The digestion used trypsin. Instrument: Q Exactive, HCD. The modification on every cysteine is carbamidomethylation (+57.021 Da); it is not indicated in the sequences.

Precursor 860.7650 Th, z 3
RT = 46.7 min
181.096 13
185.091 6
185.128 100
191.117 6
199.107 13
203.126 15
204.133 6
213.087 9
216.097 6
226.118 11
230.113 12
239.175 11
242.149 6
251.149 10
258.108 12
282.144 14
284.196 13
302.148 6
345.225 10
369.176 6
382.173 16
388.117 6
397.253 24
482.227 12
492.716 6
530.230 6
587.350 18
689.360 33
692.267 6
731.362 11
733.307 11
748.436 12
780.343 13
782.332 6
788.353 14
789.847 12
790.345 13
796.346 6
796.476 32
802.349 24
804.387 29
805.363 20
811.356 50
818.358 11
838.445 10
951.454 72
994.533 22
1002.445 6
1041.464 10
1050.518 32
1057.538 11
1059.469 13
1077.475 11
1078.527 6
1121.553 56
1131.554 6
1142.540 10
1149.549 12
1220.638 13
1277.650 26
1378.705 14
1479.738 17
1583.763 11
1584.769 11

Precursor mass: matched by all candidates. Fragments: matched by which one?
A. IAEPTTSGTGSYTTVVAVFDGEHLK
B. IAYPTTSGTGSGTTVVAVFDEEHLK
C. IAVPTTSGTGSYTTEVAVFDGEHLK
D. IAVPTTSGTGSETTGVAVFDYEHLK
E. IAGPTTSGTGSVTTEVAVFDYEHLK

D, sequence IAVPTTSGTGSETTGVAVFDYEHLK. The b and y ion matches total 2 for A, 2 for B, 3 for C, 12 for D and 9 for E.

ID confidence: firm
Peak assignments:
ion	m/z
int PT-H2O	181.096
b2	185.128
int PT	199.107
int GTG	216.097
int HL	251.149
b3	284.196
y3	397.253
y5	689.360
y13-H2O²⁺	731.362
y6	804.387
y7	951.454
y8	1050.518
y9	1121.553
y10	1220.638
y11	1277.650
y12	1378.705
y13	1479.738